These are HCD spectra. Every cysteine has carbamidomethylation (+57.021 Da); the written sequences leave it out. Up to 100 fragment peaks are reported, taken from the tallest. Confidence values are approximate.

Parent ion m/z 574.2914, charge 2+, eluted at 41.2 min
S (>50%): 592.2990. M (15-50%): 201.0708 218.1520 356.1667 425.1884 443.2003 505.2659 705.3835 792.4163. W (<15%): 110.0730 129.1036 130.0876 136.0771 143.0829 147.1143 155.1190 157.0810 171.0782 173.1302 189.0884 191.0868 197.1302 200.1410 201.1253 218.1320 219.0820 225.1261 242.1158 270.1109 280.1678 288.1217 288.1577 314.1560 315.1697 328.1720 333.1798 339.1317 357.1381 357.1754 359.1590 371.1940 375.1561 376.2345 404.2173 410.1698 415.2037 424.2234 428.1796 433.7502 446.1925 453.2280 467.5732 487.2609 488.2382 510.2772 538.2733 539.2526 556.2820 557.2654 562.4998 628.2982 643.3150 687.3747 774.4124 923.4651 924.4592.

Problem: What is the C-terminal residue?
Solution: That is lysine (K).

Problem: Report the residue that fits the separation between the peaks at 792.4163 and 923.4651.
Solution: The distance between the peaks is 131.0488, which fits the residue mass of methionine (M), 131.0405.

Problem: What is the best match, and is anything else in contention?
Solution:
1. [Gln->pyro-Glu]-QLMSLSTADAK: 99%

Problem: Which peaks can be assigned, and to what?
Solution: 129.10 [y1-H2O], 130.09 [y1-NH3], 147.11 [y1], 171.08 [int ST-H2O], 189.09 [int ST], 191.09 [int MS-CO], 197.13 [a2], 200.14 [y2-H2O], 201.07 [int MS-H2O], 201.13 [y2-NH3], 218.15 [y2], 219.08 [int MS], 225.13 [b2], 270.11 [int TAD-H2O], 288.12 [int TAD], 288.16 [int SLS], 315.17 [y3-H2O], 328.17 [a3], 333.18 [y3], 356.17 [b3], 359.16 [int TADA], 375.16 [int STAD], 404.22 [y4], 415.20 [a4], 425.19 [b4-H2O], 443.20 [b4], 453.23 [y9-H2O^2], 488.24 [y5-NH3], 505.27 [y5], 538.27 [b5-H2O], 539.25 [b5-NH3], 556.28 [b5], 592.30 [y6], 643.32 [b6], 687.37 [y7-H2O], 705.38 [y7], 774.41 [y8-H2O], 792.42 [y8], 923.47 [y9]